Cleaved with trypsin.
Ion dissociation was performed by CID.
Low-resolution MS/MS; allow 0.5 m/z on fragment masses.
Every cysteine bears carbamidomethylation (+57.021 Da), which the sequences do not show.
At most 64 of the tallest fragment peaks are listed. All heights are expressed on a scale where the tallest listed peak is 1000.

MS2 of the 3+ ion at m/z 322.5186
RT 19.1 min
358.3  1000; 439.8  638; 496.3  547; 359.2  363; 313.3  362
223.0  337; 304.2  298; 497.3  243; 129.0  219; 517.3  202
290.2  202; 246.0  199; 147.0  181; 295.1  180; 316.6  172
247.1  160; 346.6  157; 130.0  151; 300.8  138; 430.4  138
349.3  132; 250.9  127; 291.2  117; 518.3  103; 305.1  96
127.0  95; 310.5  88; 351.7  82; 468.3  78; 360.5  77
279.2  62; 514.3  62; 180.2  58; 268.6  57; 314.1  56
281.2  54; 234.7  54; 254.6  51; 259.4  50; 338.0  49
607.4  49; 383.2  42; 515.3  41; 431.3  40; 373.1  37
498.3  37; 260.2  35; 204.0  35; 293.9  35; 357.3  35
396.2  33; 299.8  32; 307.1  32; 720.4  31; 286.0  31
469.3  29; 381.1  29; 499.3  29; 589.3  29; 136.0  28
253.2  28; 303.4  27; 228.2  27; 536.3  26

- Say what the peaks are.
  358.3,y6^2
439.8,y7^2
223.0,a2
304.2,b5^2
129.0,y1-18
246.0,y2
147.0,y1
295.1,b5-18^2
316.6,p-18^3
430.4,y4
349.3,y6-18^2
250.9,b2
351.7,b6-18^2
268.6,b4^2
607.4,b5
431.3,y4+i
720.4,b6
136.0,imm Y
536.3,b4

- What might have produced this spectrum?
  SYREALVK
Confidence in the match: 0.99
Not ruled out: none

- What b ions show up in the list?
  b2, b4, b5 and b6.

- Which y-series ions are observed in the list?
  y1, y2, y4, y6 and y7.

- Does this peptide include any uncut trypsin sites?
  The peptide has 1, after R3.

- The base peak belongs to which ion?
  The peak at m/z 358.3 is assigned to y6^2, which represents the last 6 residues (REALVK), charge 2+.